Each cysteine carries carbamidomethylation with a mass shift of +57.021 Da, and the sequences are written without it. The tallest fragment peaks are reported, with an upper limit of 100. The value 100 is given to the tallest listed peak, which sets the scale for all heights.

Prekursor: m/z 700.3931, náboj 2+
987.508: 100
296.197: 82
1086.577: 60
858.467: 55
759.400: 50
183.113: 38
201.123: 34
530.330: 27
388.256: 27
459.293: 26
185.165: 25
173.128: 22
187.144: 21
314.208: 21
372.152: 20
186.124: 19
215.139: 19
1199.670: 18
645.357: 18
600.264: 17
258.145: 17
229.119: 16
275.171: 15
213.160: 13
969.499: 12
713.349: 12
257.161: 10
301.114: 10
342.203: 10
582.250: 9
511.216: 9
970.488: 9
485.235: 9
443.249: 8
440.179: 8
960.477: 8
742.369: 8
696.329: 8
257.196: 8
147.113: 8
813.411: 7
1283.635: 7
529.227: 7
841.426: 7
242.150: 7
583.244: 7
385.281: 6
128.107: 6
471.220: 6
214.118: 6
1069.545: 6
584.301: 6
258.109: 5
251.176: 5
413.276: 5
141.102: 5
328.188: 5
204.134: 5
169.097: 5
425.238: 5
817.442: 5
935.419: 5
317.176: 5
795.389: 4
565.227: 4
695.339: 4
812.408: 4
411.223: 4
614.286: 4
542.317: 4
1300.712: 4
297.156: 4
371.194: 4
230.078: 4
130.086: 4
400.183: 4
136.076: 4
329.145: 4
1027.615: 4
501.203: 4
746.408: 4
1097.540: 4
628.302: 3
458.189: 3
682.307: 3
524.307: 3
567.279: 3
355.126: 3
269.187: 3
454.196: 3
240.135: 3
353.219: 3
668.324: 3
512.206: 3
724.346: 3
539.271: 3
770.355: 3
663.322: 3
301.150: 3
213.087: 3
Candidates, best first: {"VTLVEVNDAALQK": "99%"}
Modifications: none
Share of listed intensity explained: 77%
Backbone bonds with an ion: 12 of 12
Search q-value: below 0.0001
Observed mass: 1398.772 Da
Residues the ladder does not order: none
What each peak is:
  147.11 y1
  275.17 y2
  388.26 y3
  459.29 y4
  530.33 y5
  645.36 y6
  759.40 y7
  858.47 y8
  987.51 y9
  1086.58 y10
  1199.67 y11
  1300.71 y12
  201.12 b2
  314.21 b3
  413.28 b4
  542.32 b5
  130.09 y1-17
  257.16 y2-18
  258.15 y2-17
  742.37 y7-17
  969.50 y9-18
  970.49 y9-17
  1069.55 y10-17
  183.11 b2-18
  296.20 b3-18
  524.31 b5-18
  173.13 a2
  385.28 a4
  185.17 int(LV-28)
  186.12 int(VN-28)
  187.14 int(TL-28)
  213.16 int(LV)
  214.12 int(VN)
  215.14 int(TL)
  229.12 int(VE)
  230.08 int(ND)
  242.15 int(LQ)
  258.11 int(DAA)
  301.11 int(NDA)
  328.19 int(VEV)
  329.15 int(VND)
  342.20 int(LVE)
  371.19 int(DAAL)
  372.15 int(NDAA)
  400.18 int(VNDA)
  443.25 int(TLVE)
  458.19 int(EVND)

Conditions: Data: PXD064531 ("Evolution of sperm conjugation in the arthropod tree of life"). Conditions of this sample: organism: Cuerna striata; material: spermatostyles (pooled from several males); extract: SDS-PAGE gel slice, in-gel tryptic digest; fraction: gel slice 4. Protease used: trypsin. The measurements were made on Orbitrap Fusion Lumos.